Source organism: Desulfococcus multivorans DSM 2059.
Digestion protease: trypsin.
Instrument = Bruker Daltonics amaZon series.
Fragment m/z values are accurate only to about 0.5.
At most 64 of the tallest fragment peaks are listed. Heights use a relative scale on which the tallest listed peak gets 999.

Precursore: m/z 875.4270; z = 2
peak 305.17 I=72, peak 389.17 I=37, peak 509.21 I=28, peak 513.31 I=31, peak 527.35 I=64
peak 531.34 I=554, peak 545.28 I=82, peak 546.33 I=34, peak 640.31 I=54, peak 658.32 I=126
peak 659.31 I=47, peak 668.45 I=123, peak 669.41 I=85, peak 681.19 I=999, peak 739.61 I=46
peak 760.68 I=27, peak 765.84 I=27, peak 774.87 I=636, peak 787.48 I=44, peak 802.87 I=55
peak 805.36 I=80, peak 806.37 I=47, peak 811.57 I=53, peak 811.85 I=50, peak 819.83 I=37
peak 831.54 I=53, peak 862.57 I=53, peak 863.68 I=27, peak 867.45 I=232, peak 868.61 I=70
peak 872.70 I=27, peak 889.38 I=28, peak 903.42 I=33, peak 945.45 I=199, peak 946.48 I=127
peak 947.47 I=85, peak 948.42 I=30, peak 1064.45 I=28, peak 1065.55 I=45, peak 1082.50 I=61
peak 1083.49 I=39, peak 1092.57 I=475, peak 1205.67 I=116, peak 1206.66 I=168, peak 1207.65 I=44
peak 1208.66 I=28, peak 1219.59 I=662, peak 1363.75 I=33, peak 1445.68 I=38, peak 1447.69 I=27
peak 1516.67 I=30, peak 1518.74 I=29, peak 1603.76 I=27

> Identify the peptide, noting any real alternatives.
* SDADGVIFGGYHPEASK	0.99

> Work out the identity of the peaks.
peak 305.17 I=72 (y3), peak 389.17 I=37 (b4), peak 509.21 I=28 (unknown), peak 513.31 I=31 (y5-18), peak 527.35 I=64 (b6-18)
peak 531.34 I=554 (y5), peak 545.28 I=82 (b6), peak 546.33 I=34 (b6 iso1), peak 640.31 I=54 (b7-18), peak 658.32 I=126 (b7)
peak 659.31 I=47 (b7 iso1), peak 668.45 I=123 (y6), peak 669.41 I=85 (unknown), peak 681.19 I=999 (y13^2+), peak 739.61 I=46 (unknown)
peak 760.68 I=27 (unknown), peak 765.84 I=27 (unknown), peak 774.87 I=636 (y15^2+), peak 787.48 I=44 (b8-18), peak 802.87 I=55 (unknown)
peak 805.36 I=80 (b8), peak 806.37 I=47 (b8 iso1), peak 811.57 I=53 (unknown), peak 811.85 I=50 (unknown), peak 819.83 I=37 (unknown)
peak 831.54 I=53 (y7), peak 862.57 I=53 (b9), peak 863.68 I=27 (b9 iso1), peak 867.45 I=232 (unknown), peak 868.61 I=70 (unknown)
peak 872.70 I=27 (unknown), peak 889.38 I=28 (unknown), peak 903.42 I=33 (unknown), peak 945.45 I=199 (y9), peak 946.48 I=127 (y9 iso1)
peak 947.47 I=85 (unknown), peak 948.42 I=30 (unknown), peak 1064.45 I=28 (b11-18), peak 1065.55 I=45 (b11-17), peak 1082.50 I=61 (b11)
peak 1083.49 I=39 (b11 iso1), peak 1092.57 I=475 (y10), peak 1205.67 I=116 (y11), peak 1206.66 I=168 (unknown), peak 1207.65 I=44 (unknown)
peak 1208.66 I=28 (unknown), peak 1219.59 I=662 (b12), peak 1363.75 I=33 (unknown), peak 1445.68 I=38 (b14), peak 1447.69 I=27 (unknown)
peak 1516.67 I=30 (b15), peak 1518.74 I=29 (unknown), peak 1603.76 I=27 (b16)

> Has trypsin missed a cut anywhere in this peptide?
It has none.

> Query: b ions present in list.
b4, b6, b7, b8, b9, b11, b12, b14, b15 and b16.

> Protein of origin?
Branched-chain amino acid ABC transporter periplasmic protein (dsmv_0753, S7UUK5), residues 223 to 239.

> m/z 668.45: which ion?
mz=668.45; ion=y6; description=the last 6 residues (HPEASK), charge 1+